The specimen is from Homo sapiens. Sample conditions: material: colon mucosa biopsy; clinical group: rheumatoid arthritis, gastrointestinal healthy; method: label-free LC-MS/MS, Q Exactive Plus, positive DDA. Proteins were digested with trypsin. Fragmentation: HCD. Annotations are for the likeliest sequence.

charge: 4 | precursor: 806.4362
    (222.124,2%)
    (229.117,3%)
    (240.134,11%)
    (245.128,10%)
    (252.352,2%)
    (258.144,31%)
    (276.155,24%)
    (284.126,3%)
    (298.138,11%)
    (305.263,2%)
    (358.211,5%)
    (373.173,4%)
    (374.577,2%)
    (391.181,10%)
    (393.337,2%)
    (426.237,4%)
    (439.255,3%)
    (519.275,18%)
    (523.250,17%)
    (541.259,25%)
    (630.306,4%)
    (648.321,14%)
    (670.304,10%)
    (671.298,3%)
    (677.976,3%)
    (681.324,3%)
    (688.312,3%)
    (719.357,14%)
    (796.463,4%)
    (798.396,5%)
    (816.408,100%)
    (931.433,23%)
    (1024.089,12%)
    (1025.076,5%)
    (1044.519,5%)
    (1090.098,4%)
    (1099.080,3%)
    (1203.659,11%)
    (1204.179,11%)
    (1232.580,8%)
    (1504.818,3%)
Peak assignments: 229.117 = internal ID, 245.128 = internal PF, 258.144 = y2-18, 276.155 = y2, 298.138 = internal PAE, 358.211 = b3, 373.173 = y3-18, 391.181 = y3, 426.237 = internal PAEK, 439.255 = internal PIID, 519.275 = y4, 541.259 = internal PAEKD, 630.306 = y5-18, 648.321 = y5, 670.304 = internal PAEKDE, 719.357 = y6, 796.463 = b7, 798.396 = y7-18, 816.408 = y7, 931.433 = y8, 1024.089 = b18^2+, 1044.519 = y9, 1203.659 = b21^2+, 1232.580 = y11
Leading candidate: LPFPIIDDRNRELAILLGMLDPAEKDEK with an M+1 precursor
Confidence: high, 90%
Mods: none
Calculated mass: 3220.7166 Da
Explained intensity: 82%
Cleavages seen: 12 of 27
From protein: Peroxiredoxin-6 (PRDX6, P30041)
Position in protein: 98-125